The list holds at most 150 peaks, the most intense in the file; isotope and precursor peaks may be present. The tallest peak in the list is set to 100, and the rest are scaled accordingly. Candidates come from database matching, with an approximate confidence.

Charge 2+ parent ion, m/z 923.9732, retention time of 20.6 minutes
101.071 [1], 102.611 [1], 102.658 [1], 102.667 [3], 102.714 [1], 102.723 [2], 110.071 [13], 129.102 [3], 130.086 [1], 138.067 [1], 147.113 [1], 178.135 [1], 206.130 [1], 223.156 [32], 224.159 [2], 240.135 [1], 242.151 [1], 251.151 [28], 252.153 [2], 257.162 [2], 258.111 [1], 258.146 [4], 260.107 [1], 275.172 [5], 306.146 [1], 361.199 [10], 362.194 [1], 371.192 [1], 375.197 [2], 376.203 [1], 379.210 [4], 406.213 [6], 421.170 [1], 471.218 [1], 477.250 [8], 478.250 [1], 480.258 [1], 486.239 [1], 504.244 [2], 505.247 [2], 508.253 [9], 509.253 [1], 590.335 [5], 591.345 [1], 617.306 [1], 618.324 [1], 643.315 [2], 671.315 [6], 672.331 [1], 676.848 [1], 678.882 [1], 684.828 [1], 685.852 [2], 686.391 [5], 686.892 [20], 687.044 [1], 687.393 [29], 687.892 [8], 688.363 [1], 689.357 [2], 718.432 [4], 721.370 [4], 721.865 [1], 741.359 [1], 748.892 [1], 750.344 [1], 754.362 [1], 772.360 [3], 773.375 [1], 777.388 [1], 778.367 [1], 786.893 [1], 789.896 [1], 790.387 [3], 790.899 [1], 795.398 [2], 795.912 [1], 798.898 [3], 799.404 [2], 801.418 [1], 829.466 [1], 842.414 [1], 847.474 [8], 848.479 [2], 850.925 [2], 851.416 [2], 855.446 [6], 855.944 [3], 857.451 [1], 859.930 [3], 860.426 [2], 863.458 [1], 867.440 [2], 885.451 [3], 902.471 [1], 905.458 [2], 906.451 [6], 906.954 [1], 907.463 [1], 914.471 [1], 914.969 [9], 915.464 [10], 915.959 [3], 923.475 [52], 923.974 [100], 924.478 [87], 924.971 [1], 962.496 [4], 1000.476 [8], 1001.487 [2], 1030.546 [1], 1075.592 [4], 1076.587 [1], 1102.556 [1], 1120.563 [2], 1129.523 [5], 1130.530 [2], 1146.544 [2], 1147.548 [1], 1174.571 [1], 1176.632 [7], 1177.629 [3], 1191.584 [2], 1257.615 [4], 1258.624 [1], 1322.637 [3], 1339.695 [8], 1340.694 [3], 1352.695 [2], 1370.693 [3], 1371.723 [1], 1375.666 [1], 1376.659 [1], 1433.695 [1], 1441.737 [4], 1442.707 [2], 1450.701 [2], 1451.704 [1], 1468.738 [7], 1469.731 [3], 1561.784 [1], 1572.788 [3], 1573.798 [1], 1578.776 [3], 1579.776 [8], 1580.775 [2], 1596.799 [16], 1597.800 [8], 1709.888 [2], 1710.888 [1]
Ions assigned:
ion	m/z
prec++	923.974
prec++ 13C	924.478
a2	223.156
b2	251.151
y13	1596.799
Imm-H	110.071
b3-H2O	361.199
prec-H2O++ 13C	915.464
prec-H2O++	914.969
b4	508.253
y7	847.474
b8	1000.476
y4	477.250
y13 13C	1597.800
y11	1339.695
y13-NH3	1579.776
y10	1176.632
y12	1468.738
y3	406.213
y14++	855.446
b5	671.315
y5	590.335
b9	1129.523
y2	275.172
y9	1075.592
b12	1441.737
y8	962.496
b3	379.210
y2-NH3	258.146
b12++	721.370
y6	718.432
b10	1257.615
b7	885.451
y13++	798.898
y1-H2O	129.102
b6	772.360
y12 13C	1469.731
y11 13C	1340.694
b11	1370.693
y13-NH3++	790.387
y10 13C	1177.629
y13-H2O	1578.776
y14++ 13C	855.944
prec-H2O++ 13C2	915.959
b13	1572.788
b11-H2O	1352.695
y13++ 13C	799.404
y2-H2O	257.162
y13-NH3 13C	1580.775
b14++	850.925
b8 13C	1001.487
b7-H2O	867.440
a2 13C	224.159
b11++	685.852
b9 13C	1130.530
y14	1709.888
b2 13C	252.153
y7 13C	848.479
b10 13C	1258.624
y1	147.113
internal MQ	260.107
b13 13C	1573.798
y13-H2O++	789.896
internal IQE	371.192
b13++	786.893
y4 13C	478.250
b14-NH3++	842.414
internal QEY	421.170
y7-H2O	829.466
internal QE	258.111
y14 13C	1710.888
internal IQ	242.151
y1-NH3	130.086
y9 13C	1076.587
a4	480.258
Imm-Q	101.071
a7	857.451
b11-H2O++	676.848
b4 13C	509.253
Plausible peptides:
- HIQEYTLDEKLAMQK (weak, 50%)
- HIQEYTIDEKLAMQK (weak, 50%)

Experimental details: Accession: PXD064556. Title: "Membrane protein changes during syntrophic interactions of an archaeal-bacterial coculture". Species listed for the study: Nitratidesulfovibrio vulgaris str. Hildenborough and Methanococcus maripaludis S2. Conditions of this sample: treatment: monoculture; material: whole cells; medium: CCMA medium, anaerobic, 37 °C; time: stationary phase. Cleaved with trypsin. MS instrument: Orbitrap Exploris 480 | fragmentation: HCD.